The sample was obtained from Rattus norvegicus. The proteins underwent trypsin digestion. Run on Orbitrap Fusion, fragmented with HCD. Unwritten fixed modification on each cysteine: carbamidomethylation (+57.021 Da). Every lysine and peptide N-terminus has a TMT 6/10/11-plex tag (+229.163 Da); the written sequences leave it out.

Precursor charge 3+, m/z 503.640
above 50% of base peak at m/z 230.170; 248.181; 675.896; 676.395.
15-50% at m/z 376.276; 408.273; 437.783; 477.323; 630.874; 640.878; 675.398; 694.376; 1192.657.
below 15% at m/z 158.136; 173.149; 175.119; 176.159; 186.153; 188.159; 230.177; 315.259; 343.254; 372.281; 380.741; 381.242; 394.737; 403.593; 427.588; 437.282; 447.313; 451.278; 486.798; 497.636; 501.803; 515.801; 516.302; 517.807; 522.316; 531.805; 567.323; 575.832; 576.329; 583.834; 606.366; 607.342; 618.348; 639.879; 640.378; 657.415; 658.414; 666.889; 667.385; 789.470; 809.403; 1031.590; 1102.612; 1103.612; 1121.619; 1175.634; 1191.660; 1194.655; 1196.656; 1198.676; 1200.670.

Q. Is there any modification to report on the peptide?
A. No, there is none to report.

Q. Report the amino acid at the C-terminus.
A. Lysine (K).

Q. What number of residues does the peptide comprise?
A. A total of 7 residues.

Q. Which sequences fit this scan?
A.
1. IKDSCAK (0.99)

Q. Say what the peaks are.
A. 230.170 [intact tag] | 315.259 [a1] | 343.254 [b1] | 376.276 [y1] | 408.273 [b3^2] | 447.313 [y2] | 497.636 [p-H2O^3] | 531.805 [b5^2] | 567.323 [b6^2] | 583.834 [y6^2] | 607.342 [y3] | 694.376 [y4] | 809.403 [y5]

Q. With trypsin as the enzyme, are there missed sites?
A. 1 altogether: after K2.

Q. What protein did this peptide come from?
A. Sorting nexin-5 (Snx5, B1H267), residues 223 to 229; it is shared, with other genes numbering 1.